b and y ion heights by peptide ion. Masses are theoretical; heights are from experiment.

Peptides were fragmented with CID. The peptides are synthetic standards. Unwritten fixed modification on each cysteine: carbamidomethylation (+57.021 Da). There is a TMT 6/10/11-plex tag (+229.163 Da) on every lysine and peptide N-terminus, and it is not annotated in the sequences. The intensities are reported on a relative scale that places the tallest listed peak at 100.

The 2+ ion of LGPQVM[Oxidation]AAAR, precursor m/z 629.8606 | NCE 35
MZ 916.4669 INT 100 y9
MZ 343.2543 INT 98 b1
MZ 400.2757 INT 44 b2
MZ 859.4454 INT 33 y8
MZ 724.4555 INT 31 b5
MZ 1084.6022 INT 26 b9
MZ 1013.5651 INT 19 b8
MZ 871.4909 INT 11 b6
MZ 535.2657 INT 10 y5
MZ 388.2303 INT 9 y4
MZ 458.7371 INT 7 y9 2+
MZ 942.5280 INT 7 b7
MZ 317.1932 INT 6 y3
MZ 430.2263 INT 5 y8 2+
MZ 762.3927 INT 4 y7
MZ 246.1561 INT 3 y2
MZ 497.3285 INT 3 b3
MZ 625.3871 INT 3 b4
MZ 381.7000 INT 2 y7 2+
MZ 268.1365 INT 1 y5 2+

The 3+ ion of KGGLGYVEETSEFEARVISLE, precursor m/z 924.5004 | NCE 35
MZ 869.4307 INT 100 y15 2+
MZ 1212.6624 INT 84 b18 2+
MZ 696.4004 INT 62 b9 2+
MZ 993.0170 INT 51 b14 2+
MZ 631.8791 INT 47 b8 2+
MZ 1156.1204 INT 40 b17 2+
MZ 1256.1783 INT 40 b19 2+
MZ 787.4672 INT 34 y7
MZ 854.9615 INT 33 b12 2+
MZ 567.3578 INT 32 b7 2+
MZ 1106.5862 INT 30 b16 2+
MZ 1063.5782 INT 28 y9
MZ 746.9242 INT 23 b10 2+
MZ 1279.6528 INT 22 y11
MZ 517.8236 INT 21 b6 2+
MZ 790.4402 INT 20 b11 2+
MZ 1028.5356 INT 20 b15 2+
MZ 1380.7006 INT 16 y12
MZ 1064.5259 INT 13 y19 2+
MZ 1192.6208 INT 13 y10
MZ 819.8965 INT 11 y14 2+
MZ 716.4301 INT 10 y6
MZ 871.5765 INT 10 b5
MZ 1509.7432 INT 10 y13
MZ 436.2919 INT 9 b5 2+
MZ 1034.6399 INT 9 b6
MZ 1133.7083 INT 9 b7
MZ 814.5551 INT 7 b4
MZ 1262.7509 INT 7 b8
MZ 1638.7858 INT 7 y14
MZ 916.5098 INT 6 y8
MZ 928.4957 INT 6 b13 2+
MZ 407.7812 INT 5 b4 2+
MZ 1036.0151 INT 5 y18 2+
MZ 1093.0366 INT 5 y20 2+
MZ 1391.7935 INT 5 b9
MZ 348.1765 INT 3 y3
MZ 587.4281 INT 3 b1
MZ 701.4710 INT 3 b3
MZ 755.3752 INT 3 y13 2+
MZ 979.4731 INT 3 y17 2+
MZ 1312.7205 INT 3 b20 2+
MZ 351.2392 INT 2 b3 2+
MZ 640.3301 INT 2 y11 2+
MZ 644.4496 INT 2 b2
MZ 690.8539 INT 2 y12 2+
MZ 950.9623 INT 2 y16 2+
MZ 1492.8412 INT 2 b10
MZ 1737.8541 INT 2 y15
MZ 560.3290 INT 1 y5

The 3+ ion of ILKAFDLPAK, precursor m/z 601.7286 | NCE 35
MZ 573.8680 INT 100 b6 2+
MZ 657.4497 INT 30 y4
MZ 544.3656 INT 21 y3
MZ 630.4100 INT 15 b7 2+
MZ 516.3545 INT 6 b5 2+
MZ 442.8203 INT 5 b4 2+
MZ 376.2757 INT 4 y1
MZ 407.3018 INT 4 b3 2+
MZ 730.9657 INT 4 y9 2+
MZ 772.4766 INT 4 y5
MZ 343.2543 INT 3 b1
MZ 674.4236 INT 3 y8 2+
MZ 447.3128 INT 2 y2
MZ 456.3383 INT 2 b2
MZ 990.5822 INT 2 y7
MZ 272.6864 INT 1 y3 2+
MZ 678.9364 INT 1 b8 2+
MZ 714.4550 INT 1 b9 2+
MZ 919.5450 INT 1 y6
MZ 1146.7288 INT 1 b6

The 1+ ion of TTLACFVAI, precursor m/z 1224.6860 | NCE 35
MZ 1022.5542 INT 100 b7
MZ 1093.5913 INT 73 b8
MZ 923.4858 INT 48 b6
MZ 776.4174 INT 20 b5
MZ 616.3867 INT 13 b4
MZ 545.3496 INT 8 b3
MZ 432.2656 INT 3 b2